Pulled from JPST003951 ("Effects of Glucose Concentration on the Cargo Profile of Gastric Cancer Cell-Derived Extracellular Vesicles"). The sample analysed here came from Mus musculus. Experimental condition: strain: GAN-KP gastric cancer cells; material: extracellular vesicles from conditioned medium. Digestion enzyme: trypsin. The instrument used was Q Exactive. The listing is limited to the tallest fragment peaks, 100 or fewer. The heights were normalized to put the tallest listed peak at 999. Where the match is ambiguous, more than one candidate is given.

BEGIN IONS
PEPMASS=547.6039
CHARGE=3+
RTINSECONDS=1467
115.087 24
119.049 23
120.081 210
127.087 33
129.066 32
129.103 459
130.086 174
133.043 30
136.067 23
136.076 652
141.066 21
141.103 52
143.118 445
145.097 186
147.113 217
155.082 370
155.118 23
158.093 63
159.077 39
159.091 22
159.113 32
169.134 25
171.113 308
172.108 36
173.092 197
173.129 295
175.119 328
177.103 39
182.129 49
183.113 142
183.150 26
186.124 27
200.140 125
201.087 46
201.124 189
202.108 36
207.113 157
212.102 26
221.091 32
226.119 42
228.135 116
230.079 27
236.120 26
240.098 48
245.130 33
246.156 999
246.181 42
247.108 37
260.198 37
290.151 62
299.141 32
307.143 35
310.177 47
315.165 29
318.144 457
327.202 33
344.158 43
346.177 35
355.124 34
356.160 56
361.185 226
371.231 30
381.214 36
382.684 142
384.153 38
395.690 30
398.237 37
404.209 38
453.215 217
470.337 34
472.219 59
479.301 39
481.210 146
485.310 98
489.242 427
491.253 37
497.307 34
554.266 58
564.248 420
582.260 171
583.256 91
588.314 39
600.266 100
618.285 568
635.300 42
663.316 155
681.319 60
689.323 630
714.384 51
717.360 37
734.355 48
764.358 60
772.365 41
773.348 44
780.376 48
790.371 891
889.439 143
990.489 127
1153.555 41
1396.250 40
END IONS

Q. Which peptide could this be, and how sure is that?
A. VAPGYYTVTAEQDAR
Confidence: 0.99
Other candidates: none in contention

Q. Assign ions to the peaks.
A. 127.087: PG-CO internal | 136.076: Imm-Y | 143.118: a2 | 145.097: TA-CO internal | 155.082: PG internal | 158.093: y1-NH3 | 171.113: b2 | 173.092: TA internal | 173.129: TV-CO internal | 175.119: y1 | 183.113: TV-H2O internal | 201.087: AE internal | 201.124: TV internal | 221.091: GY internal | 226.119: APG internal | 236.120: y4-H2O++ | 246.156: y2 | 318.144: PGY internal | 344.158: y3-NH3 | 361.185: y3 | 384.153: GYY internal | 395.690: y7++ | 472.219: y4-NH3 | 481.210: PGYY internal | 489.242: y4 | 582.260: PGYYT internal | 618.285: y5 | 689.323: y6 | 734.355: b7-H2O | 772.365: y7-H2O | 773.348: y7-NH3 | 790.371: y7 | 889.439: y8 | 990.489: y9 | 1153.555: y10

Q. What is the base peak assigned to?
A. The ion observed at m/z 246.156 is y2. It represents the last 2 residues (AR), charge 1+.

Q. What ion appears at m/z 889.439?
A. You are looking at y8 at m/z 889.439, which corresponds to the last 8 residues (VTAEQDAR), charge 1+.

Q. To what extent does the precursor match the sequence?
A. Using the theoretical m/z of 547.6020, one obtains an error of +3.5 ppm.

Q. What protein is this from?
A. Integrin beta-4 (Itgb4, A2A863), residues 918 to 932.